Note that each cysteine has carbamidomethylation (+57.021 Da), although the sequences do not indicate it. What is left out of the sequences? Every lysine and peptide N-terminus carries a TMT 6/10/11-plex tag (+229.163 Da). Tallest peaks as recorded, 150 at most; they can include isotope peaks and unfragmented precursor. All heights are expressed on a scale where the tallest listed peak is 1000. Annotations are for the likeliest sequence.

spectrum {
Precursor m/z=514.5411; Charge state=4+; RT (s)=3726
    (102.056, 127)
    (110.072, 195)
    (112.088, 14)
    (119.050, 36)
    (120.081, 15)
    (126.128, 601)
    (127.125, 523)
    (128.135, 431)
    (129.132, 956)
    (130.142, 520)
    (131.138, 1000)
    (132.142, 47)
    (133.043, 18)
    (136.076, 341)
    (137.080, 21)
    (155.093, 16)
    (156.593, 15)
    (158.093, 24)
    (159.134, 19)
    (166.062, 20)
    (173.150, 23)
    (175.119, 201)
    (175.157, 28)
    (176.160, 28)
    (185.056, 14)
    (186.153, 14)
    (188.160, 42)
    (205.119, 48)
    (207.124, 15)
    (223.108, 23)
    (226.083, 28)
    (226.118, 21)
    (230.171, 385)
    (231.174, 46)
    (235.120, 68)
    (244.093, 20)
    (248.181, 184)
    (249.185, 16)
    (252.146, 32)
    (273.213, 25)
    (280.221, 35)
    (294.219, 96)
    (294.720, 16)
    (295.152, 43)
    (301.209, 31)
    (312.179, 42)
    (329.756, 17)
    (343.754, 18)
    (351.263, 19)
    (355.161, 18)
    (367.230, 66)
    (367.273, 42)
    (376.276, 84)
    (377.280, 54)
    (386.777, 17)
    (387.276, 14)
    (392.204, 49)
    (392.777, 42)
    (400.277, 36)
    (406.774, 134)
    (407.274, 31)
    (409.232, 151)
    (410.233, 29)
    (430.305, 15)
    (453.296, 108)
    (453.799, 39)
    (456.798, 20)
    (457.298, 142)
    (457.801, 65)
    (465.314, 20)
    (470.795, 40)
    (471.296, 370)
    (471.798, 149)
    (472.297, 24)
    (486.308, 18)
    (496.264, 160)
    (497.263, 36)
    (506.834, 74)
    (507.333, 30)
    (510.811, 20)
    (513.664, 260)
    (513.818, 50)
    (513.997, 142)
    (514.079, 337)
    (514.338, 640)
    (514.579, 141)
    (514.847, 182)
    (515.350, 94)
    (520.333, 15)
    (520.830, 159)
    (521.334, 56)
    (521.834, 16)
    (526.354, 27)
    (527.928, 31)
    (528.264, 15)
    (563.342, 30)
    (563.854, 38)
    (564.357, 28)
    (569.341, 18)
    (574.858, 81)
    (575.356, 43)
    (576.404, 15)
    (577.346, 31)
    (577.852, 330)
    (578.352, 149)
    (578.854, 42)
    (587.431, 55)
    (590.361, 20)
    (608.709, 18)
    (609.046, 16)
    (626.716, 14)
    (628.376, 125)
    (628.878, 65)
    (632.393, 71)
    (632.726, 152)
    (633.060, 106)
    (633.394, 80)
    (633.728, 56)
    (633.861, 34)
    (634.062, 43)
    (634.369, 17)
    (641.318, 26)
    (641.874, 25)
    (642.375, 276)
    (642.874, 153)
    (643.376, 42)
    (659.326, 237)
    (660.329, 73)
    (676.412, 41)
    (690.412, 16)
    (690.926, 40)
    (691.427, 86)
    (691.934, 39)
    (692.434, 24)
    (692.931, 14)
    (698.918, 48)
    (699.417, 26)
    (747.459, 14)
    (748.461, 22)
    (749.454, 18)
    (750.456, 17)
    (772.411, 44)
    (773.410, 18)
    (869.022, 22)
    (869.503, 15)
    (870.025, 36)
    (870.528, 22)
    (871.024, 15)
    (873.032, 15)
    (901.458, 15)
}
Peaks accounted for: reporter 131.138, reporter 129.132, reporter 126.128, reporter 127.125, reporter 130.142, reporter 128.135, cleaved tag 230.171, b4^2 471.296, immonium Y 136.076, b6^2 577.852, b7^2 642.375, y5 659.326, y1 175.119, immonium H 110.072, y4 496.264, b5^2 520.830, b7^2 M+1 642.874, y3 409.232, b4^2 M+1 471.798, b6^2 M+1 578.352, b3^2 406.774, immonium E 102.056, b1^2 294.219, y5 M+1 660.329, internal PH 235.120, b5^2 M+1 521.334, b1 587.431, y3-NH3 392.204, y3^2 205.119, b8^2 698.918, reporter M+1 132.142, cleaved tag M+1 231.174, y6 772.411, y2-NH3 295.152, b6^2 M+2 578.854, y2 312.179, b7^2 M+2 643.376, y4 M+1 497.263, b7-NH3^2 633.861, b3^2 M+1 407.274, y3 M+1 410.233, internal NE-H2O 226.083, y5-H2O 641.318, b8^2 M+1 699.417, b4^2 M+2 472.297, y1-NH3 158.093, internal PQ 226.118, immonium Y M+1 137.080, internal NE 244.093, b6-NH3^2 569.341, internal PQE 355.161, y6 M+1 773.410, b1^2 M+1 294.720, b5^2 M+2 521.834, y2^2 156.593, y7 901.458, internal PH-CO 207.124, immonium R-NH3 112.088
Likeliest peptide: KPQEVNELYSPHR (confident, 99%)
PTMs: only the fixed ones; Elemental formula: C86[13C]8H149N23[15N]2O26; Mass error: +1.9 ppm; Matched intensity: 63%; Backbone bonds with an ion: 11 of 12; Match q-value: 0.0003; Organism: Bos taurus; Residues the ladder does not order: P2-Q3

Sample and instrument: Sample: Bos taurus. Recorded for this sample: material: serum. Proteins were proteolysed with trypsin. Source instrument: Q Exactive.